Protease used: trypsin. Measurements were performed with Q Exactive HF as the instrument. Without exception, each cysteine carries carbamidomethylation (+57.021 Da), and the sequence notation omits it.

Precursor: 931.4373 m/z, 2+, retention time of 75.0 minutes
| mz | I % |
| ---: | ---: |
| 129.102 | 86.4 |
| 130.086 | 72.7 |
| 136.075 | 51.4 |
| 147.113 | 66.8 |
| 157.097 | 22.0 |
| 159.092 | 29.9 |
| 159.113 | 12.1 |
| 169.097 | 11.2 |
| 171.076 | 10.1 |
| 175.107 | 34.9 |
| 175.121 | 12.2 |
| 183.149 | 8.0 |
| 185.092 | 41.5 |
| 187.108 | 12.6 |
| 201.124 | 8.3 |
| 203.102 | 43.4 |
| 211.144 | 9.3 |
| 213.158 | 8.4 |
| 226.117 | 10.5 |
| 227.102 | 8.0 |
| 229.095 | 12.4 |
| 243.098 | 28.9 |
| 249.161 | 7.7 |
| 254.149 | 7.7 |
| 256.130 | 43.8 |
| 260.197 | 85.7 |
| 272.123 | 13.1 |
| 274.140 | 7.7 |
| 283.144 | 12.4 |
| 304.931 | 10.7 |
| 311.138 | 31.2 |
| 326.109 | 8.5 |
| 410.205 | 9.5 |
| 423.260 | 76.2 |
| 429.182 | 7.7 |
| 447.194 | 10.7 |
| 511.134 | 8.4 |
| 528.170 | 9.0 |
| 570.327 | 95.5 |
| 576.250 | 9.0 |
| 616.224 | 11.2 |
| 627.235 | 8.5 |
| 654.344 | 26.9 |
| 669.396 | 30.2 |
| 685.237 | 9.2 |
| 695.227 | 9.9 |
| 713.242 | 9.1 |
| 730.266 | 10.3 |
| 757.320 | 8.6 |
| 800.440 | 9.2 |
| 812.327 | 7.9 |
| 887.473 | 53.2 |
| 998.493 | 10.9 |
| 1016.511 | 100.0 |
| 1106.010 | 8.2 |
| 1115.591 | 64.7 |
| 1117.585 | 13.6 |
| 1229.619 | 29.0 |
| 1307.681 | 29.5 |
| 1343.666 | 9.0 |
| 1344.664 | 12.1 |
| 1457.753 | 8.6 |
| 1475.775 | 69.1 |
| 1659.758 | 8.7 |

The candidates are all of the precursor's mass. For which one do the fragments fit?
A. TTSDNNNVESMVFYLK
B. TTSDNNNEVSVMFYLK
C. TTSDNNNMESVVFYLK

TTSDNNNVESMVFYLK (A). Matches (b and y ions) = 13 for A, 11 for B and 10 for C.

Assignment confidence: 99%
Explained peaks: 129.10 is y1-H2O, 130.09 is y1-NH3, 136.08 is immonium Y, 147.11 is y1, 175.11 is a2, 185.09 is b2-H2O, 203.10 is b2, 229.10 is int. NN, 260.20 is y2, 272.12 is b3-H2O, 283.14 is int. FY-CO, 311.14 is int. FY, 410.21 is int. VFY, 423.26 is y3, 447.19 is int. VESM, 570.33 is y4, 616.22 is b6-NH3, 669.40 is y5, 730.27 is b7-NH3, 800.44 is y6, 887.47 is y7, 998.49 is y8-H2O, 1016.51 is y8, 1115.59 is y9, 1229.62 is y10, 1343.67 is y11, 1344.66 is y11 iso1, 1659.76 is y14